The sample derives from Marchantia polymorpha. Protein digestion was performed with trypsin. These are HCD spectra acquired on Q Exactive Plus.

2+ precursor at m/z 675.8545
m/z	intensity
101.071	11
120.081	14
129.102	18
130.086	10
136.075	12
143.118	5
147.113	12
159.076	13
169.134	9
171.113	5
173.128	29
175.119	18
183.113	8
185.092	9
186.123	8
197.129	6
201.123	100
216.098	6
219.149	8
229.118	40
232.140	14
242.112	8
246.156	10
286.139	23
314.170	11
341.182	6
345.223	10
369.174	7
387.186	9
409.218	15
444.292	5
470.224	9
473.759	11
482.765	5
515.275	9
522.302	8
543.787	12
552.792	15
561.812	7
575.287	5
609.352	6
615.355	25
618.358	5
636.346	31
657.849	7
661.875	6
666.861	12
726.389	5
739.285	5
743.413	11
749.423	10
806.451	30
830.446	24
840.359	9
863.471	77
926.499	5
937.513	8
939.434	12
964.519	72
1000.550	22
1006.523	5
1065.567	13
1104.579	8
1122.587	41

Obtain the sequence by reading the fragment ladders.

The precursor appears at m/z 675.8545 with charge 2+; its neutral mass is 1349.694 Da.

y ladder as read from the C-terminus, with water plus a proton (19.018) as the base:
y1 175.119: +156.101 = R
y2 246.156: +71.037 = A
y3 409.218: +163.062 = Y
y4 522.302: +113.084 = L/I
y5 636.346: +114.044 = N
y6 749.423: +113.077 = L/I
y7 806.451: +57.028 = G
y8 863.471: +57.020 = G
y9 964.519: +101.048 = T
y10 1065.567: +101.048 = T
y11 1122.587: +57.020 = G
Beyond the last y ion, up to the whole peptide (MH+): 228.11 = a gap that may be D + L/I, or E + V (this step gives no order)

In the b series, reading runs from the N-terminus and begins at a proton (1.007):
b2 229.118: +228.111 = a gap that may be D + L/I, or E + V, or M + P (this step gives no order)
b3 286.139: +57.021 = G
b4 387.186: +101.047 = T

Sequence with mass gaps: <228.111>GTTGGLNLYAR. Read L as L or I.

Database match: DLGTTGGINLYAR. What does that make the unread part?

DL accounts for the 228.111 gap (calc. 228.111).
The whole peptide comes to 1349.694 Da, against 1349.694 measured.

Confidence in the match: 0.99
Labelled peaks: 175.119 [y1], 246.156 [y2], 409.218 [y3], 522.302 [y4], 636.346 [y5], 749.423 [y6], 806.451 [y7], 863.471 [y8], 964.519 [y9], 482.765 [y9(2+)], 1065.567 [y10], 1122.587 [y11], 229.118 [b2], 286.139 [b3], 387.186 [b4], 473.759 [y9-H2O(2+)], 1104.579 [y11-H2O], 552.792 [y11-H2O(2+)], 369.174 [b4-H2O], 470.224 [b5-H2O], 201.123 [a2], 143.118 [internal-LG-CO], 159.076 [internal-GT], 171.113 [internal-LG], 216.098 [internal-TGG], 136.075 [Imm-Y]